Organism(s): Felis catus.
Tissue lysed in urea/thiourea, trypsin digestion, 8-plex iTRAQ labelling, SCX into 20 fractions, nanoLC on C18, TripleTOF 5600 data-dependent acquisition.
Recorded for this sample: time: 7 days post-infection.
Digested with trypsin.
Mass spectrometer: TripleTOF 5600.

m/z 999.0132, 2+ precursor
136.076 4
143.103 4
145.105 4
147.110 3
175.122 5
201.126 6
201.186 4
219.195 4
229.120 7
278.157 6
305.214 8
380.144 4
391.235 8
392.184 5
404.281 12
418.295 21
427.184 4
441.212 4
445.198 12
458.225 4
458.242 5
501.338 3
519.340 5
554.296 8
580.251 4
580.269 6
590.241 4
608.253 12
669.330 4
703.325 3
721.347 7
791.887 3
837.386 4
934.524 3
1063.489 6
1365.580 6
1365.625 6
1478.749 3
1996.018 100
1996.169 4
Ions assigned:
ion	m/z
y(1)+	175.122
y(4)+	458.242
y(7)+	837.386
y(9)+	1063.489
y(12)+	1365.625
b(1)+	418.295
b(2)+	519.340
y(4)-NH3+	441.212
y(10)-H2O++	580.269
b(2)-H2O+	501.338
whole tag	305.214
Best candidate: [+304.2054]-LTITSNPEMTFPGER
Chance of being right: 99%
Formula: C80[13C]7H141N22[15N]O28S; Theoretical neutral mass: 1996.0242 Da; Precursor mass error: -6.2 ppm; Explained intensity: 22%; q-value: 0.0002; From protein: UNC-45/Cro1/She4 central domain-containing protein (UNC45A, A0ABI7YBI6); Residues: 715-729; Species: Felis catus; Neutral mass: 1996.012 Da; Residues the ladder does not order: T4-N6, P7-E8, M9-F11, P12-E14